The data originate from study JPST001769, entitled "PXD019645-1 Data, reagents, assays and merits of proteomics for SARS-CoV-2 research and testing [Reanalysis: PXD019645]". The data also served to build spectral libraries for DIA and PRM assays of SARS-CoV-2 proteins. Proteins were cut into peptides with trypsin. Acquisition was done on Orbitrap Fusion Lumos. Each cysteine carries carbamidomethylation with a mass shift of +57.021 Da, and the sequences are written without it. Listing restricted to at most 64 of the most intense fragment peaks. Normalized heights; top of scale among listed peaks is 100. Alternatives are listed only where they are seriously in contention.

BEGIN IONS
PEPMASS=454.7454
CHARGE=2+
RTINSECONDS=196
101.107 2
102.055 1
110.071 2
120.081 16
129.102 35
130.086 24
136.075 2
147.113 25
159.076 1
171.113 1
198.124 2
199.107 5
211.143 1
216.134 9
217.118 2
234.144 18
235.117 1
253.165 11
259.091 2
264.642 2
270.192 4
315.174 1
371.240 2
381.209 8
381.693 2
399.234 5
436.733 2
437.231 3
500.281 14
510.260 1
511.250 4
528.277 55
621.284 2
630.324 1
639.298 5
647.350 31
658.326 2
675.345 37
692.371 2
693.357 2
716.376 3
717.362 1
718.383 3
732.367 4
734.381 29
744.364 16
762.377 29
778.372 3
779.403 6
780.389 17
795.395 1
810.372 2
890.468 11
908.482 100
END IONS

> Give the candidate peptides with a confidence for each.
LREEFSK
Assignment confidence: near certain, 99%

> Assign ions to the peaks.
147.113 [y1]; 234.144 [y2]; 381.209 [y3]; 510.260 [y4]; 639.298 [y5]; 795.395 [y6]; 270.192 [b2]; 399.234 [b3]; 528.277 [b4]; 264.642 [b4^2]; 675.345 [b5]; 762.377 [b6]; 381.693 [b6^2]; 129.102 [y1-H2O]; 130.086 [y1-NH3]; 216.134 [y2-H2O]; 217.118 [y2-NH3]; 621.284 [y5-H2O]; 778.372 [y6-NH3]; 253.165 [b2-NH3]; 511.250 [b4-NH3]; 744.364 [b6-H2O]; 371.240 [a3]; 500.281 [a4]; 647.350 [a5]; 734.381 [a6]; 908.482 [precursor]; 259.091 [EE internal]; 101.107 [immonium K]; 102.055 [immonium E]; 120.081 [immonium F]

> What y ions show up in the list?
y1, y2, y3, y4, y5 and y6.

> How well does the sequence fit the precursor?
Error -0.1 ppm vs. calculated m/z 454.7454.